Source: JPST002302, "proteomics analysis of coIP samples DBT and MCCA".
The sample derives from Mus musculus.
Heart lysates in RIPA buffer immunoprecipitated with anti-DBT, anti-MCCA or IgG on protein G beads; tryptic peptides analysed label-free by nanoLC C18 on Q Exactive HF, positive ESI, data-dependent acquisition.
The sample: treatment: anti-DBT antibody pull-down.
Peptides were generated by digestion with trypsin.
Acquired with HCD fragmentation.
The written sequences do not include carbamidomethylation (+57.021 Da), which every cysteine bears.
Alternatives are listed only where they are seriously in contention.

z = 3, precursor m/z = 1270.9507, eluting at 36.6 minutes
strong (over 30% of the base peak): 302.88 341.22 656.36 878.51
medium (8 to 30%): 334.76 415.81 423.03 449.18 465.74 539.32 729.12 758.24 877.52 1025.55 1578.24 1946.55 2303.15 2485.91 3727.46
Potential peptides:
- KAEEVVPPAMYQFSQYVCQQTGLEM(+15.99)PQLPTPPK at M+3 (doubtful)
- KAEEVVPPAM(+15.99)YQFSQYVCQQTGLEMPQLPTPPK at M+3 (doubtful)
Positional isomers that this scan does not fully resolve.
Annotated peaks, taking the likeliest candidate:
  341.22 y3
  539.32 y5
  656.36 b6
  877.52 y8
  878.51 y8 M+1